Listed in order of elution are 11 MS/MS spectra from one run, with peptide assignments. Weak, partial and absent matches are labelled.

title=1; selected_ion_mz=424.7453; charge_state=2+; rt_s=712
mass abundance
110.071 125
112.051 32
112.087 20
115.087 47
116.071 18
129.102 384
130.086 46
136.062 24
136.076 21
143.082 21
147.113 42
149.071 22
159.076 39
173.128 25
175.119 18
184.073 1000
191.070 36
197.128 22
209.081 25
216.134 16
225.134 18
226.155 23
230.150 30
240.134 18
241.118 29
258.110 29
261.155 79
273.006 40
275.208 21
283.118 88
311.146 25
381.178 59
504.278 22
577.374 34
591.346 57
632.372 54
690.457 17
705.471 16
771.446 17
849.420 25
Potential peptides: {"GTVGTTKGK": "fairly confident"}
Mods: none
Matched intensity: 23%
Bonds covered: 3 of 8
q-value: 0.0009
Protein match: Phosphatase and actin regulator 2 (PHACTR2, O75167)
Location: 259-267
Observed mass: 847.476 Da
Interpreted peaks: 129.10 y1-H2O, 130.09 y1-NH3, 147.11 y1, 159.08 b2, 230.15 a3, 240.13 b3-H2O, 591.35 y6

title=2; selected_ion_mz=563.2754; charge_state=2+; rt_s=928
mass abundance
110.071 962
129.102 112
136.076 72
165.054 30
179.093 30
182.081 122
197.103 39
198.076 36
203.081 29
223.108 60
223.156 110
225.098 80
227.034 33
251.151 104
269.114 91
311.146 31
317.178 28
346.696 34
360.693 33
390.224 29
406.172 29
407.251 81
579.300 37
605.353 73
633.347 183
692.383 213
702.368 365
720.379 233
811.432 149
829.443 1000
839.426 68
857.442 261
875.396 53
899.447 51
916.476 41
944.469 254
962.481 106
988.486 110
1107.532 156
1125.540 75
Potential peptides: {"HLRPESHSY": "confident"}
Mods: none
Matched intensity: 84%
Bonds covered: 7 of 8
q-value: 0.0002
Protein match: Nuclear receptor corepressor 2 (NCOR2, Q9Y618)
Location: 83-91
Observed mass: 1124.536 Da
Interpreted peaks: 110.07 immonium H, 136.08 immonium Y, 182.08 y1, 197.10 int(SH-CO), 223.16 a2, 225.10 int(SH), 251.15 b2, 269.11 y2, 317.18 b5(2+), 360.69 b6(2+), 390.22 b3-NH3, 406.17 y3, 407.25 b3, 605.35 a5, 633.35 b5, 692.38 a6, 702.37 b6-H2O, 720.38 b6, 829.44 a7, 839.43 b7-H2O, 857.44 b7, 875.40 y7, 916.48 a8, 944.47 b8, 988.49 y8, 1125.54 parent

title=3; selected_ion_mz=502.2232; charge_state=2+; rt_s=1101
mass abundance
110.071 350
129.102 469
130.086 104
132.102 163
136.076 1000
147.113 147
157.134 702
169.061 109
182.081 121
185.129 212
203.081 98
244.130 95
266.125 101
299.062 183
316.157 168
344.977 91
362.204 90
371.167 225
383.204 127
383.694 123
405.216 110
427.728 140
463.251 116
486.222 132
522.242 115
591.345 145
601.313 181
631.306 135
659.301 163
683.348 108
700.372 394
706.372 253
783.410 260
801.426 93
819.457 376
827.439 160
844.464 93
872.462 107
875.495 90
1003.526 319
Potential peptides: {"GQAHAGHYY": "fairly confident"}
Mods: none
Matched intensity: 26%
Bonds covered: 3 of 8
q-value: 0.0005
Protein match: Ubiquitin carboxyl-terminal hydrolase 24 (USP24, Q9UPU5)
Location: 1964-1972
Observed mass: 1002.432 Da
Interpreted peaks: 110.07 immonium H, 136.08 immonium Y, 169.06 b2-NH3, 182.08 y1, 266.13 int(HAG), 522.24 b6, 631.31 a7, 659.30 b7

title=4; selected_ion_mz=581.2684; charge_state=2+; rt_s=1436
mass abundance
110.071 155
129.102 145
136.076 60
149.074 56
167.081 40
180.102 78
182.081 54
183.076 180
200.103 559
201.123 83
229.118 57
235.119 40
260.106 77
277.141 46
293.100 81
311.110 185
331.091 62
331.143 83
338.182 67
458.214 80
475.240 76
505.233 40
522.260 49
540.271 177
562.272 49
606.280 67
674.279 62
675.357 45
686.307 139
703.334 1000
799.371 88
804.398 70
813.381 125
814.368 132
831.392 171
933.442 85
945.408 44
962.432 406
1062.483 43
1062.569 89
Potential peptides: {"AQMQPMHRY": "confident"}
Mods: none
Matched intensity: 66%
Bonds covered: 7 of 8
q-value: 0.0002
Protein match: Transcription factor SOX-2 (SOX2, P48431)
Location: 192-200
Observed mass: 1160.522 Da
Interpreted peaks: 110.07 immonium H, 136.08 immonium Y, 182.08 y1, 183.08 b2-NH3, 200.10 b2, 260.11 int(QM), 331.14 b3, 338.18 y2, 458.21 y3-NH3, 475.24 y3, 522.26 int(PMHR), 606.28 y4, 686.31 y5-NH3, 703.33 y5, 814.37 y6-NH3, 831.39 y6, 945.41 y7-NH3, 962.43 y7

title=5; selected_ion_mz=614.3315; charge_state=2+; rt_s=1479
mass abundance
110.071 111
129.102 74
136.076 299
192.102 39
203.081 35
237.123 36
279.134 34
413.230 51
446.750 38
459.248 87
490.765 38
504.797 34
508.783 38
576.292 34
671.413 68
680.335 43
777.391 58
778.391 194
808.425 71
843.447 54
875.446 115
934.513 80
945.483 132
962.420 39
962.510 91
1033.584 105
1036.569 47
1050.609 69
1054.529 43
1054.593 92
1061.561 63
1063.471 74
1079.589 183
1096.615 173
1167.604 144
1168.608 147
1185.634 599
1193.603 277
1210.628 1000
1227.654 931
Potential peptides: {"RLRMREHVM": "tentative"}
Observed mass: 1226.648 Da
Interpreted peaks: 110.07 immonium H, 413.23 b6-NH3(2+), 962.51 b7-NH3, 1054.53 y8-NH3, 1061.56 b8-NH3, 1227.65 parent

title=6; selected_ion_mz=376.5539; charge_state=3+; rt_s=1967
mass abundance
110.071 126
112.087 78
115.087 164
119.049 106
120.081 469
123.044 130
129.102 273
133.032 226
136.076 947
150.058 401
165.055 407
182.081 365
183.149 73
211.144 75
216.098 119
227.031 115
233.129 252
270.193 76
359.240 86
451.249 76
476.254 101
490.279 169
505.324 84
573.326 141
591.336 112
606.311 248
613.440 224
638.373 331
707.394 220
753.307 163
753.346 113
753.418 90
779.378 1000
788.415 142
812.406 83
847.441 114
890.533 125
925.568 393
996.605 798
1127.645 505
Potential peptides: {"RLRPDIRAM": "fairly confident"}
Mods: none
Matched intensity: 17%
Bonds covered: 3 of 8
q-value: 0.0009
Protein match: Oxysterol-binding protein-related protein 1 (OSBPL1A, Q9BXW6)
Location: 873-881
Observed mass: 1126.640 Da
Interpreted peaks: 112.09 immonium R-NH3, 150.06 y1, 270.19 b2, 490.28 y4, 638.37 b5, 890.53 b7-NH3, 1127.65 parent

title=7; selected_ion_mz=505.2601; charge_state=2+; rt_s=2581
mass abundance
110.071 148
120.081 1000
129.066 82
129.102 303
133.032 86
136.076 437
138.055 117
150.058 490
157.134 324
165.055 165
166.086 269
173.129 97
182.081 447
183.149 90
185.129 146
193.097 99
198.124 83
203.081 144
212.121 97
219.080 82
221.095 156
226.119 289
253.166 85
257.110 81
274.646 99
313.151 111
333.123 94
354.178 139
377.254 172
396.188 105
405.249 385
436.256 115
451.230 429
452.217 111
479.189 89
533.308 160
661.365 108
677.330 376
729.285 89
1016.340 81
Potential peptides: {"QQPPPLQAM": "fairly confident"}
Mods: none
Matched intensity: 17%
Bonds covered: 5 of 8
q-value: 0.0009
Protein match: TOX high mobility group box family member 4 (TOX4, O94842)
Location: 464-472
Observed mass: 1008.506 Da
Interpreted peaks: 150.06 y1, 221.10 y2, 354.18 b3, 451.23 b4, 661.37 b6

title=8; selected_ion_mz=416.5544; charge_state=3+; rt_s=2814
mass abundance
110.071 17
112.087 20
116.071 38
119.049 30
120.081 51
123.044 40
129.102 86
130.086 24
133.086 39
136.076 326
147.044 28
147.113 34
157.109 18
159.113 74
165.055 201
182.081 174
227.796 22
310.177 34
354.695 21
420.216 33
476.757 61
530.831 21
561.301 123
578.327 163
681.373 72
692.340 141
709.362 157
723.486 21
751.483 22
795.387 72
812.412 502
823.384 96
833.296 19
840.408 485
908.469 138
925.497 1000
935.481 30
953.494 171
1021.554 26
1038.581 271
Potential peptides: {"RQHRMMILY": "confident"}
Mods: none
Matched intensity: 71%
Bonds covered: 5 of 8
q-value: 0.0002
Protein match: U5 small nuclear ribonucleoprotein 200 kDa helicase (SNRNP200, O75643)
Location: 322-330
Observed mass: 1246.641 Da
Interpreted peaks: 110.07 immonium H, 112.09 immonium R-NH3, 136.08 immonium Y, 182.08 y1, 561.30 b4-NH3, 578.33 b4, 681.37 a5, 692.34 b5-NH3, 709.36 b5, 812.41 a6, 823.38 b6-NH3, 840.41 b6, 925.50 a7, 935.48 b7-H2O, 953.49 b7

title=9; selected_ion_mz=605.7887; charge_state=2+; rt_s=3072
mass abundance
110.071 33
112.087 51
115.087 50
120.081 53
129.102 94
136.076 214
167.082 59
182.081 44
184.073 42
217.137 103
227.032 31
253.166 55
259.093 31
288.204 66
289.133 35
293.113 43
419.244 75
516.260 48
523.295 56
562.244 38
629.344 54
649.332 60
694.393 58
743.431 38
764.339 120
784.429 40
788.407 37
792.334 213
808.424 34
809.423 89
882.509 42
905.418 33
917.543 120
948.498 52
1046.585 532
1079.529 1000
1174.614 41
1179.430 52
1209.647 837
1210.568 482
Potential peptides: {"(pyro)-QMYRTEIRM": "fairly confident"}
Mods: cyclisation to pyroglutamate on the N-terminus
Matched intensity: 26%
Bonds covered: 3 of 8
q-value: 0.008
Protein match: Large ribosomal subunit protein uL30 (RPL7, P18124)
Location: 63-71
Observed mass: 1209.563 Da
Interpreted peaks: 112.09 immonium R-NH3, 136.08 immonium Y, 289.13 y2-NH3, 419.24 y3, 562.24 b4, 649.33 y5, 764.34 a6, 788.41 y6-NH3, 792.33 b6, 905.42 b7, 1210.57 parent

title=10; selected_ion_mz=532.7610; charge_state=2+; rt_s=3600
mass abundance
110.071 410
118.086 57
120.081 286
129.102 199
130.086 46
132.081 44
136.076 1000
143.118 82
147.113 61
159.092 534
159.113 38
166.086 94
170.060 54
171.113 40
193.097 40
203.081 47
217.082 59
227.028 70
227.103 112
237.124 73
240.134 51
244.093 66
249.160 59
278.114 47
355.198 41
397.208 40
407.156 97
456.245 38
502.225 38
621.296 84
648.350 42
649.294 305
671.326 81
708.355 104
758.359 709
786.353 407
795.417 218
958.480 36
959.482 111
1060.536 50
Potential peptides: {"DERTFHIF": "fairly confident"}
Mods: none
Matched intensity: 40%
Bonds covered: 4 of 7
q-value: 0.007
Observed mass: 1063.507 Da
Interpreted peaks: 110.07 immonium H, 120.08 immonium F, 166.09 y1, 217.08 a2, 502.23 b4, 621.30 a5, 649.29 b5, 758.36 a6, 786.35 b6

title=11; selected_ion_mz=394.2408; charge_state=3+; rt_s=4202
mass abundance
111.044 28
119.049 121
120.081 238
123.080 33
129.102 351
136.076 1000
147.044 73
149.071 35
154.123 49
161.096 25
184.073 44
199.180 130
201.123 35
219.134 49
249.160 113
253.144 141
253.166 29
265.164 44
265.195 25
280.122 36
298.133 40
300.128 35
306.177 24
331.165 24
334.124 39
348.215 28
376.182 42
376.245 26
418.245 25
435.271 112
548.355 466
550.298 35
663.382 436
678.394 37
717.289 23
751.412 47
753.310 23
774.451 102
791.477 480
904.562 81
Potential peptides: {"YLIKDIRFL": "confident"}
Mods: none
Matched intensity: 65%
Bonds covered: 5 of 8
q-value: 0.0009
Protein match: Pescadillo homolog (PES1, O00541)
Location: 65-73
Observed mass: 1179.701 Da
Interpreted peaks: 120.08 immonium F, 136.08 immonium Y, 249.16 a2, 418.25 y3-NH3, 435.27 y3, 548.36 y4, 663.38 y5, 774.45 y6-NH3, 791.48 y6, 904.56 y7

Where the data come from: Biological source: Homo sapiens. Note that the peptides were measured with no protease digestion. Source instrument: orbitrap.